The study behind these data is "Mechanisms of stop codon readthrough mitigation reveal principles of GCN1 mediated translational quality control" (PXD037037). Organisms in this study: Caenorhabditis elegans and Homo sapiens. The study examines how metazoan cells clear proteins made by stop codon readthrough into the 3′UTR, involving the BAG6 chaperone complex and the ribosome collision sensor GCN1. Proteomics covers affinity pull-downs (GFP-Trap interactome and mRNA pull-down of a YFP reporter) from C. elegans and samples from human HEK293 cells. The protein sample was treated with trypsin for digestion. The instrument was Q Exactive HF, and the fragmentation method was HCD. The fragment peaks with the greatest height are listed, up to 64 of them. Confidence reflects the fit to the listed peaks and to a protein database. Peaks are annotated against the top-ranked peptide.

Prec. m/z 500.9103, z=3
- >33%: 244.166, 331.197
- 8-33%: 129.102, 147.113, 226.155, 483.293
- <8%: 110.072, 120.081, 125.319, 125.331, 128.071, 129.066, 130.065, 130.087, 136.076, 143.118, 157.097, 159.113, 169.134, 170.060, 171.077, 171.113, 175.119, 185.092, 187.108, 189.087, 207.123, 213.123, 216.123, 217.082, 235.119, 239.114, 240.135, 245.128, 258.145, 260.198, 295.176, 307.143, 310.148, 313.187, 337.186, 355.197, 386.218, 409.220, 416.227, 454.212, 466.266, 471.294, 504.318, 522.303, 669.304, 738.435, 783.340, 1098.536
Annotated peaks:
  110.07 H immonium
  120.08 F immonium
  129.10 y1-H2O+
  130.09 y1-NH3+
  147.11 y1+
  189.09 a2+
  217.08 b2+
  260.20 y2+
  504.32 y4+
  738.44 y6+
  1098.54 y9+
Candidates:
1. TDSVEC(cam)APHPFLK (confidence 0.90)
Elemental formula: C66H101N17O21S; Calculated monoisotopic mass: 1499.7079 Da; Precursor error: +0.8 ppm; Matched intensity: 15%; Species: Caenorhabditis elegans; Residues whose order the peaks leave open: T1-D2, S3-V4, E5-A7, P8-H9, P10-F11